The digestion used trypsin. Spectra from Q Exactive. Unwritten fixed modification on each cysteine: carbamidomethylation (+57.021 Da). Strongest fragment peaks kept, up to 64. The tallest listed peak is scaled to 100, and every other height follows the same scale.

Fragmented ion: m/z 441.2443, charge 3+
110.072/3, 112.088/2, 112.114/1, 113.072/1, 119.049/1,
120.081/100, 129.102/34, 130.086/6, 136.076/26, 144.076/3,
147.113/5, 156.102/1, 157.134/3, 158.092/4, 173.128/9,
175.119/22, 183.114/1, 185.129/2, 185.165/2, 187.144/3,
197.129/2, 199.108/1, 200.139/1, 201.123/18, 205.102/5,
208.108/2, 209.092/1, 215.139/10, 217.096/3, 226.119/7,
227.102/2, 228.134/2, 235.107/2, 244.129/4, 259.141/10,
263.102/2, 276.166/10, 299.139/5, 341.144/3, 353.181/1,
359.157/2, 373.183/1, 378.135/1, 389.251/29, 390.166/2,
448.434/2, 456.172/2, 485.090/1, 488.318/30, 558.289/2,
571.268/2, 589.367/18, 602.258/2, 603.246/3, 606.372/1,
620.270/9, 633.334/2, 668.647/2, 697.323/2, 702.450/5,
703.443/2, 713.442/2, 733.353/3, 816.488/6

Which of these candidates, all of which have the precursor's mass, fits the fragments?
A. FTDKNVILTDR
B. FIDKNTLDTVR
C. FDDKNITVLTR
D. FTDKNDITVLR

The answer is FDDKNITVLTR, option C. b and y ions with a match: 2 for A, 1 for B, 11 for C and 2 for D.

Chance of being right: 99%
Explained peaks: 112.088 = R-NH3 immonium | 120.081 = F immonium | 158.092 = y1-NH3+ | 173.128 = TV-CO internal | 175.119 = y1+ | 183.114 = TV-H2O internal | 187.144 = IT-CO internal | 197.129 = IT-H2O internal | 200.139 = NI-CO internal | 201.123 = TV internal | 215.139 = IT internal | 228.134 = NI internal | 235.107 = a2+ | 244.129 = DK internal | 259.141 = y2-NH3+ | 263.102 = b2+ | 276.166 = y2+ | 359.157 = DDK internal | 378.135 = b3+ | 389.251 = y3+ | 488.318 = y4+ | 589.367 = y5+ | 602.258 = b5-H2O+ | 603.246 = b5-NH3+ | 620.270 = b5+ | 702.450 = y6+ | 733.353 = b6+ | 816.488 = y7+